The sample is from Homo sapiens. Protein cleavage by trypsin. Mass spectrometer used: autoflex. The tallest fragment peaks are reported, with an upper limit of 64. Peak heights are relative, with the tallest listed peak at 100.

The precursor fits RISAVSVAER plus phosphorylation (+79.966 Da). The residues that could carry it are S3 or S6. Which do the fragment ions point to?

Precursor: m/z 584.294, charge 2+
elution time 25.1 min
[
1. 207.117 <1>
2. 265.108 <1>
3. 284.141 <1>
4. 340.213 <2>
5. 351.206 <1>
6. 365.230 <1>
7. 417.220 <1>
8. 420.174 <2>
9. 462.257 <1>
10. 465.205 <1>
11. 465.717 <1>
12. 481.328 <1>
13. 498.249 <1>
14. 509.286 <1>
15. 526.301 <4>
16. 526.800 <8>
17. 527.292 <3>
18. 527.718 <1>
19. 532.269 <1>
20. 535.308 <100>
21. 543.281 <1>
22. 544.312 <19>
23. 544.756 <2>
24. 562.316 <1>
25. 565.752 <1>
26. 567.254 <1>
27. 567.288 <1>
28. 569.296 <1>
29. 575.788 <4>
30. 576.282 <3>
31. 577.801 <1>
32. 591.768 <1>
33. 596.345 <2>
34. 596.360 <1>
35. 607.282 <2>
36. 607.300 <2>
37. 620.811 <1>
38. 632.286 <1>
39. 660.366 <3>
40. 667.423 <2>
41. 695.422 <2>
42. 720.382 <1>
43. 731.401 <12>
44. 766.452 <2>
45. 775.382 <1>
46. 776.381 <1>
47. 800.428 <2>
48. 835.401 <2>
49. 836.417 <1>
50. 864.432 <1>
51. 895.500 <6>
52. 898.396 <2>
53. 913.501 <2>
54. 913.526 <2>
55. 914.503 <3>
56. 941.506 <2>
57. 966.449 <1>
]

S3 bears the modification, and the peptide is RIS(+79.97)AVSVAER. Putting the modification on S3 matches b5+ at 607.300, y6+ at 660.366 and y7+ at 731.401; putting it on S6 does not.

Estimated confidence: near certain
Labelled peaks: 660.366 y6+, 731.401 y7+, 898.396 y8+, 607.300 b5+, 864.432 b8+, 543.281 y5-H2O+, 800.428 y8-H3PO4+, 913.501 y9-H3PO4+, 596.345 b6-H3PO4+, 695.422 b7-H3PO4+, 775.382 b7-H2O+, 766.452 b8-H3PO4+, 895.500 b9-H3PO4+, 535.308 p-H3PO4++, 575.788 p-NH3++